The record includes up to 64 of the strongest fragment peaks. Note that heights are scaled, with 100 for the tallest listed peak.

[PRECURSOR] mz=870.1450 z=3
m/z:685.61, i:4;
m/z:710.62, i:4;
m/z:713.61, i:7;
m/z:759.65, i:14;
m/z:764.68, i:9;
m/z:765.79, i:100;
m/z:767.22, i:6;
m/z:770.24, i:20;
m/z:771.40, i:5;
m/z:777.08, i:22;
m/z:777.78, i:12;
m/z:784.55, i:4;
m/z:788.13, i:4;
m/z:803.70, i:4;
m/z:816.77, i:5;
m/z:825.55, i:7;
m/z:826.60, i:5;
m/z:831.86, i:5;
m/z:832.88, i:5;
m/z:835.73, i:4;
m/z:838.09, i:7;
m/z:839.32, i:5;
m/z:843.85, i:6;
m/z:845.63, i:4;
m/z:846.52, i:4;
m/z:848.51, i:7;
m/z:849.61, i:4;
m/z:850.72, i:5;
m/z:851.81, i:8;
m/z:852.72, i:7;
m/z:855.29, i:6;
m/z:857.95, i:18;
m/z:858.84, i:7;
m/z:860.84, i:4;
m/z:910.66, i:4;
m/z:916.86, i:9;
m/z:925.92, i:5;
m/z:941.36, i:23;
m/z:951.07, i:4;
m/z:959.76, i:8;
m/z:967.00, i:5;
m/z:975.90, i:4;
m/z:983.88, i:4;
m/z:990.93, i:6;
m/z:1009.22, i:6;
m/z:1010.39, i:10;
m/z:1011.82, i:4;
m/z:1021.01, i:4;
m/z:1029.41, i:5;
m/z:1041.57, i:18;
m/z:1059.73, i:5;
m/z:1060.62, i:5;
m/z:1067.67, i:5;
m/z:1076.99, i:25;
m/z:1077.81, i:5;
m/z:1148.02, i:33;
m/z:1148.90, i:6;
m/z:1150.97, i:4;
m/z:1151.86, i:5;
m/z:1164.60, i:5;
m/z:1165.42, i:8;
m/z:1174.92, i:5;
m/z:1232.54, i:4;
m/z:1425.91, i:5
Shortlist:
1. AGQSLATVFPHLVISQSLPDMVAVK (fairly high)
Modifications: none
Elemental formula: C118H194N30O34S
Calculated monoisotopic mass: 2607.4094 Da
Mass error: +1.4 ppm
Explained intensity: 16%
Bonds covered: 5 of 24
Neutral mass: 2607.413 Da
Assigned peaks: 759.65 = y7 | 916.86 = b18-H2O(2+) or b18-NH3(2+) | 941.36 = y17(2+) | 959.76 = y9 | 1041.57 = y19(2+) | 1076.99 = y20(2+)

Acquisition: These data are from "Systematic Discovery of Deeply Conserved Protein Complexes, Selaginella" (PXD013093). Sample: Selaginella moellendorffii. Sample details: run type: fraction series; material: green tissue; extract: native protein extract, size exclusion chromatography; fraction: SEC fraction 26. Peptides were produced with trypsin as the protease. Source instrument: Orbitrap Fusion Lumos. Fragment masses are of low resolution, good to about 0.5 m/z.